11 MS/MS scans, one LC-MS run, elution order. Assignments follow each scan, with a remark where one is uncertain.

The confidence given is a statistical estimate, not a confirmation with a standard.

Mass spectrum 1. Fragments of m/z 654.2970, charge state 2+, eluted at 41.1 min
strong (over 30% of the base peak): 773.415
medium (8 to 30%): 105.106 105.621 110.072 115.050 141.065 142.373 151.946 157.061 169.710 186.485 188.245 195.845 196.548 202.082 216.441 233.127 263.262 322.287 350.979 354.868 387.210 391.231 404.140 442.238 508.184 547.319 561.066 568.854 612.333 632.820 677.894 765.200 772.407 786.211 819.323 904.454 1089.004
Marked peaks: 547.32 is y5, 773.42 is y7, 387.21 is y7++, 904.45 is y8, 202.08 is b2, 404.14 is b4
Possible peptides:
1. NSSDMPETITGR | 90%
Bond coverage: 4 of 11 | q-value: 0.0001 | Precursor neutral mass: 1306.579 Da

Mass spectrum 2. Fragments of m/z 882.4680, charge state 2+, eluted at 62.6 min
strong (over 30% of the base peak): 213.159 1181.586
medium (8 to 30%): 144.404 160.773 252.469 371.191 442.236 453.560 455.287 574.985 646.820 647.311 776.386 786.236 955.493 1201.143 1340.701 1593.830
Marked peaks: 955.49 is y9, 1181.59 is y11, 776.39 is y14++, 213.16 is b2, 455.29 is b4, 646.82 is y12-NH3++, 371.19 is int. LEQ
Possible peptides:
1. LVLEQPEHLETAATGR | 90%
Bond coverage: 4 of 15 | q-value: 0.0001 | Precursor neutral mass: 1762.921 Da

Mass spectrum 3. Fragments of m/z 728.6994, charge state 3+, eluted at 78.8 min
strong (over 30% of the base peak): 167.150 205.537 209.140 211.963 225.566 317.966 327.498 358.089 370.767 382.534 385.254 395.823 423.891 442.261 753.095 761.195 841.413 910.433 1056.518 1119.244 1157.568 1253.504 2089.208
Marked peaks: 385.25 is y3, 1056.52 is y9, 1157.57 is y10, 841.41 is b8, 910.43 is b9-H2O, 209.14 is a2
Possible peptides:
1. HVGTDAFLSVTGEQYGHPIR | 60%
Precursor neutral mass: 2183.076 Da

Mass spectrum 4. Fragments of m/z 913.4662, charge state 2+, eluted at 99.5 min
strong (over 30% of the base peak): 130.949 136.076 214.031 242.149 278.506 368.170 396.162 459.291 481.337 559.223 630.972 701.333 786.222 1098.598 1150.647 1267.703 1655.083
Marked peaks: 459.29 is y4, 1267.70 is y12, 396.16 is b4, 559.22 is b5, 368.17 is a4, 242.15 is int. GIA, 136.08 is imm Y
Possible peptides:
1. GSNHYGIAGYYALQALK | 60%
Precursor neutral mass: 1824.918 Da

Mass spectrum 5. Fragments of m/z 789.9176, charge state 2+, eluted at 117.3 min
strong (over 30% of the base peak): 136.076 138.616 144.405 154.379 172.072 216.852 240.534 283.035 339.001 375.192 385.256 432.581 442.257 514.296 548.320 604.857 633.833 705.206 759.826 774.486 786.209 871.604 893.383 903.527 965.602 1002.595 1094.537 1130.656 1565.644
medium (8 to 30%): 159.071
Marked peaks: 385.26 is y3, 548.32 is y4, 774.49 is y6, 903.53 is y7, 1002.60 is y8, 1130.66 is y10, 172.07 is b2, 136.08 is imm Y
Possible peptides:
1. GNYNGAVELLYPLR | 99%
Bond coverage: 7 of 13 | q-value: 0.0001 | Precursor neutral mass: 1577.821 Da

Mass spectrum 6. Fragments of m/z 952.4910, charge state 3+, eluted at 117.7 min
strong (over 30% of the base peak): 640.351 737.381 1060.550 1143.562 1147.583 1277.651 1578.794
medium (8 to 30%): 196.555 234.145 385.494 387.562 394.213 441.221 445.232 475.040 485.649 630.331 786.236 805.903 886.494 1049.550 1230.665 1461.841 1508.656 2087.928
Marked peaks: 234.15 is y2, 737.38 is y7, 1049.55 is y10, 1277.65 is y12, 640.35 is b7, 394.21 is b8++, 886.49 is b9, 1060.55 is b11, 1230.67 is b13, 1578.79 is b16, 630.33 is y12-H2O++
Possible peptides:
1. RGGGNVVFVSSVAGYQPMQALGPYSVSK | 90%
Bond coverage: 9 of 27 | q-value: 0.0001 | Precursor neutral mass: 2854.451 Da

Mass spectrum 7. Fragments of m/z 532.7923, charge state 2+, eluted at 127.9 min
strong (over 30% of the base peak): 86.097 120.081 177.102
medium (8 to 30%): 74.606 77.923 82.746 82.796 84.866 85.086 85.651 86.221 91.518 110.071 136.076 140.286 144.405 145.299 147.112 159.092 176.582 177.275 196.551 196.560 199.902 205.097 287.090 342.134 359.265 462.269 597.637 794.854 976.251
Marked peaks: 147.11 is y1, 359.27 is y3, 205.10 is b2, 177.10 is a2, 86.10 is imm L/I, 120.08 is imm F, 159.09 is imm W
Possible peptides:
1. GFDWSLIVK | 85%
Bond coverage: 3 of 8 | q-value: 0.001 | Precursor neutral mass: 1063.570 Da

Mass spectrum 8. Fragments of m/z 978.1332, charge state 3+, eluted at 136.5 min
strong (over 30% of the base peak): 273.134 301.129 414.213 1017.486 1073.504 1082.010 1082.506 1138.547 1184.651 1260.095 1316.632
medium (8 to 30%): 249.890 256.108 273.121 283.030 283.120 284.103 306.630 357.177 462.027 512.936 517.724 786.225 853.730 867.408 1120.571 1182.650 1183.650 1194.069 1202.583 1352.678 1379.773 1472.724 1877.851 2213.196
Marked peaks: 1017.49 is y17++, 1082.01 is y18++, 1138.55 is y19++, 1202.58 is y20++, 1260.10 is y21++, 1316.63 is y22++, 301.13 is b2, 414.21 is b3, 1073.50 is y18-NH3++, 1194.07 is y20-NH3++, 283.12 is b2-H2O, 284.10 is b2-NH3, 273.13 is a2, 357.18 is int. IDQ, 1082.51 is y18++ isotope
Possible peptides:
1. NWIDQIEC(+57.02)NGLESTLAQC(+57.02)PQRPFR | 90%
Bond coverage: 6 of 23 | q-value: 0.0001 | Precursor neutral mass: 2931.378 Da

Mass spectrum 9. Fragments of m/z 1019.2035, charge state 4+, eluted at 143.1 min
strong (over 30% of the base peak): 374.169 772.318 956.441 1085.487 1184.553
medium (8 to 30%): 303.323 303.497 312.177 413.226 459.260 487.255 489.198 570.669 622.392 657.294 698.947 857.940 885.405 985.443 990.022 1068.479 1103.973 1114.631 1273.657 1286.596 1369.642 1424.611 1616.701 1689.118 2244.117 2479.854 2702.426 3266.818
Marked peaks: 312.18 is y2, 413.23 is y3, 657.29 is y5, 772.32 is y6, 885.41 is y7, 956.44 is y8, 1085.49 is y9, 1184.55 is y10, 1369.64 is y12, 1616.70 is y14, 489.20 is b4, 985.44 is b16++, 374.17 is int. FPE, 487.26 is int. PEFI
Possible peptides:
1. DFPEFITTYLNQDHTFLC(+57.02)SQSC(+57.02)GQVEALDEDTHR | 90%
Bond coverage: 12 of 33 | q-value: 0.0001 | Precursor neutral mass: 4072.785 Da

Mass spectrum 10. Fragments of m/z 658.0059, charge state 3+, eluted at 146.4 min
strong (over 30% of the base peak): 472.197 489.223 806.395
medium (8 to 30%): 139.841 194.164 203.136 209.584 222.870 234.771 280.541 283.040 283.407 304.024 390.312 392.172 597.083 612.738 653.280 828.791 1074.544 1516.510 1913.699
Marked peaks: 392.17 is y3, 489.22 is y4, 806.40 is y7, 472.20 is y4-NH3
Possible peptides:
1. LTFMTSTLATVFGIPGC(+57.02)R | 60%
Precursor neutral mass: 1970.996 Da

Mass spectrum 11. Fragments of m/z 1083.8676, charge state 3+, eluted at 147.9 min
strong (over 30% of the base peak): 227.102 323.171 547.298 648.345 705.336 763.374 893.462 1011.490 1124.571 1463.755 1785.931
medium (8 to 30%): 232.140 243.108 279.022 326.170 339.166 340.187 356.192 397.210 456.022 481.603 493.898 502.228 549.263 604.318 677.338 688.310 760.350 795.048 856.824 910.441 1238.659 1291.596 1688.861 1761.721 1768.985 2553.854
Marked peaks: 232.14 is y2, 547.30 is y5, 648.35 is y6, 763.37 is y7, 910.44 is y8, 1011.49 is y9, 1124.57 is y10, 1463.76 is y13, 1688.86 is y15, 893.46 is y16++, 243.11 is b2, 356.19 is b3, 705.34 is b5, 339.17 is b3-NH3, 502.23 is b4-NH3, 688.31 is b5-NH3, 677.34 is a5, 227.10 is int. PE, 323.17 is int. PPQ, 326.17 is int. PEV, 340.19 is int. PEI, 397.21 is int. PEVA, 549.26 is int. PPQPE
Possible peptides:
1. QNLYWPEVAFDTPPQPEIITFDTPFAGR | 90%
Bond coverage: 13 of 27 | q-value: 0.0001 | Precursor neutral mass: 3248.581 Da

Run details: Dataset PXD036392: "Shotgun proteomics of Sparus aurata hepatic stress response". The sample was taken from Sparus aurata. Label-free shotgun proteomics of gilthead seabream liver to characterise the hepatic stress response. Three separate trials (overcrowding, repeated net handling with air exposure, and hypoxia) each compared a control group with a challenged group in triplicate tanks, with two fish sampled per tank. Experimental condition: material: liver; trial: net handling; time: 45 days. For digestion, trypsin was used. Instrument used: Q Exactive.